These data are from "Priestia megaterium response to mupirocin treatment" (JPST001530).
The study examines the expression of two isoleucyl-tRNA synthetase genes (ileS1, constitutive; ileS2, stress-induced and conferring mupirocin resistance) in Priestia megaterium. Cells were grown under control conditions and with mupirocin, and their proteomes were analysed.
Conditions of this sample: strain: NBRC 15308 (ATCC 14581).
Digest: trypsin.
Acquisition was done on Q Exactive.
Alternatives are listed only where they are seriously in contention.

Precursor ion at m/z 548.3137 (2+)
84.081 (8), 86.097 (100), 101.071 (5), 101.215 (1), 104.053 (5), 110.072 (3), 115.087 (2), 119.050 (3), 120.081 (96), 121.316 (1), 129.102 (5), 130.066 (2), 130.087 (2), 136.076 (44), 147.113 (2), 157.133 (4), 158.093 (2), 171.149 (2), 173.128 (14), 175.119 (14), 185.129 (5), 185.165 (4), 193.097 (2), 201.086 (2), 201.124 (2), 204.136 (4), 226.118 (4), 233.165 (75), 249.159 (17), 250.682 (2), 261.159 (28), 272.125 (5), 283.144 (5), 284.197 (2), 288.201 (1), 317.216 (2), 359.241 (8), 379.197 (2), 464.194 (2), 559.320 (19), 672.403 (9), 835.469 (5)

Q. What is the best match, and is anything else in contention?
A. LFYIAEAIR (near certain)

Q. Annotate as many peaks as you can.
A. y1 = 175.119; y2 = 288.201; y3 = 359.241; y5 = 559.320; y6 = 672.403; y7 = 835.469; b2 = 261.159; y1-NH3 = 158.093; a2 = 233.165; internal IA-CO = 157.133; internal IA = 185.129; internal AE = 201.086; internal AEA = 272.125; Imm-L/I = 86.097; Imm-F = 120.081; Imm-Y = 136.076